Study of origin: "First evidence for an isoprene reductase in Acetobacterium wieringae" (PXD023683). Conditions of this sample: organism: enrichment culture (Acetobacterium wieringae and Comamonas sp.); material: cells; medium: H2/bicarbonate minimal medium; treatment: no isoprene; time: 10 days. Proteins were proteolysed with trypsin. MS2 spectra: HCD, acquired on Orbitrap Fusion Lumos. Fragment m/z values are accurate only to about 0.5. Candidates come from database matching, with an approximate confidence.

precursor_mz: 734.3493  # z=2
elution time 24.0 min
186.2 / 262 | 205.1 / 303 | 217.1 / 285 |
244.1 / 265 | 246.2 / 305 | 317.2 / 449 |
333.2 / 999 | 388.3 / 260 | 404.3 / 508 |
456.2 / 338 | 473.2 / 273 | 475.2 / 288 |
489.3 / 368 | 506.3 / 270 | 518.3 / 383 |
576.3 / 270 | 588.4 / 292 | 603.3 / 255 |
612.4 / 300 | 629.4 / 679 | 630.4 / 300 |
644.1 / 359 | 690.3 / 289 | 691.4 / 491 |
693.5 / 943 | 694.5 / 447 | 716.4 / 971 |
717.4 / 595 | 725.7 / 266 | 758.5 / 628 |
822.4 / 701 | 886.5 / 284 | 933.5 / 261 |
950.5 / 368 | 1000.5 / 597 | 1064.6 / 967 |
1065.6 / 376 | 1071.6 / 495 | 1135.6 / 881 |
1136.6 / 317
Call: FGQANQEGM[Oxidation]TAAVK
Assignment confidence: 0.99
PTMs: oxidation on M9
Molecular formula: C61H98N18O22S
Theoretical neutral mass: 1466.6824 Da
Mass error: +1.1 ppm
Intensity explained: 51%
Measured neutral mass: 1466.684 Da
Order not shown by the fragments: F1-G2, G8-M9, V13-K14
Fragment ions: b2 = 205.1, y2 = 246.2, y3 = 317.2, b3 = 333.2, y4 = 388.3, b4 = 404.3, y5 = 489.3, b5 = 518.3, y7 = 693.5, y7 M+1 = 694.5, parent-H2O(2+) = 725.7, y8 = 822.4, y9-NH3 = 933.5, y9 = 950.5, y10 = 1064.6, y10 M+1 = 1065.6, y11 = 1135.6, y11 M+1 = 1136.6